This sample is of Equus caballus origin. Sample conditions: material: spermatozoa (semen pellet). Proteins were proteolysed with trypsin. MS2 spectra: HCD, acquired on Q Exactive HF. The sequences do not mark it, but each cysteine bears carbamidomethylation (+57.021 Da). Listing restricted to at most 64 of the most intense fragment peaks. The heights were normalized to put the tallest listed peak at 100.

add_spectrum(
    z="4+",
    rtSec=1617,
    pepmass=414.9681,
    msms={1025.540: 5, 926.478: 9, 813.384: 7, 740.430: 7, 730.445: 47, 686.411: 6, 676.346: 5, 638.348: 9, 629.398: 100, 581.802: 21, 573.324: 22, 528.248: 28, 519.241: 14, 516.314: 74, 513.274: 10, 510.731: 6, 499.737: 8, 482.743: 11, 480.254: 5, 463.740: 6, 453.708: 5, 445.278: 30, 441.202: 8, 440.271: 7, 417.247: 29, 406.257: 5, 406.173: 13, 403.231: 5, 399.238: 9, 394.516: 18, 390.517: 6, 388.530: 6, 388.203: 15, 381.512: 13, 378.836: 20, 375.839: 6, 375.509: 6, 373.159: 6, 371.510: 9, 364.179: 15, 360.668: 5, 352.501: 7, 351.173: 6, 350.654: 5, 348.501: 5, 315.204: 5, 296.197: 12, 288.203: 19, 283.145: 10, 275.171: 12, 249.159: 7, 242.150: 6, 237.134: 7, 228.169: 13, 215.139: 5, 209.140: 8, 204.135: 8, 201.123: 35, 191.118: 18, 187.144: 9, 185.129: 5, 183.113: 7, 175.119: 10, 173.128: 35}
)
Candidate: AFYLHVLDEEHRK - very likely, 90%
Modifications: none | Elemental formula: C76H113N21O21 | Explained intensity: 12% | Cleavages seen: 7 of 12 | Species: Equus caballus | Observed mass: 1655.843 Da | Order not fixed by the main ion series: A1-Y3, H11-K13
Fragment matches: 440.271 y3 | 813.384 y6 | 926.478 y7 | 463.740 y7^2 | 1025.540 y8 | 513.274 y8^2 | 581.802 y9^2 | 388.203 y9^3 | 638.348 y10^2 | 480.254 b8^2 | 191.118 a2
Apparently also in the isolation window: VTIAGLAGK (2+), giving 201.123 b2 | 204.135 y2 | 275.171 y3 | 445.278 y5 | 516.314 y6 | 629.398 y7 | 730.445 y8